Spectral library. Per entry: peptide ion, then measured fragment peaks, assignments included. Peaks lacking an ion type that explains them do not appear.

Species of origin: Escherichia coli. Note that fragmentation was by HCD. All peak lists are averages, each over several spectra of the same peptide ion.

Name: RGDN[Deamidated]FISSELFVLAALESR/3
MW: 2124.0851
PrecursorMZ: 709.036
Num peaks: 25
175.119 9 y1
262.151 32 y2
329.155 3 b3
391.193 19 y3
444.183 21 b4
495.220 14 b9-H2O^2+
504.281 27 y4
560.767 15 b10^2+
575.314 63 y5
591.252 10 b5
634.301 13 b11^2+
646.351 100 y6
683.835 9 b12^2+
704.337 15 b6
759.435 88 y7
791.369 8 b7
858.504 44 y8
860.385 7 b8-H2O
1005.573 31 y9
1006.592 9 y9 13C
1007.439 63 b9
1118.653 5 y10
1120.526 62 b10
1267.597 38 b11
1366.664 16 b12
Posterior probability: 99%

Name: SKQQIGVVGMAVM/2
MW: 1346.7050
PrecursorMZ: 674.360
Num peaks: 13
101.072 21 imm Q
104.053 97 imm M
150.059 100 y1
216.135 22 b2
249.127 81 y2
449.263 22 b9^2+
472.254 21 b4
550.300 26 b11^2+
741.428 31 b7
840.496 24 b8
897.518 80 b9
1028.560 34 b10
1099.596 64 b11
Posterior probability: 99%

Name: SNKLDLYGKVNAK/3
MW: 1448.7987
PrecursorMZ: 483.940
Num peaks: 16
129.102 100 y1-H2O
130.087 38 y1-NH3
136.076 91 imm Y
147.113 41 y1
201.124 16 y2-NH3
332.194 10 y3
390.225 9 y7^2+
431.262 15 y4
478.263 17 prec-NH3^3+
504.282 16 y9^2+
558.291 18 b5
560.823 13 y10^2+
616.380 40 y6
624.872 20 y11^2+
671.369 12 b6
779.438 15 y7
Posterior probability: 99%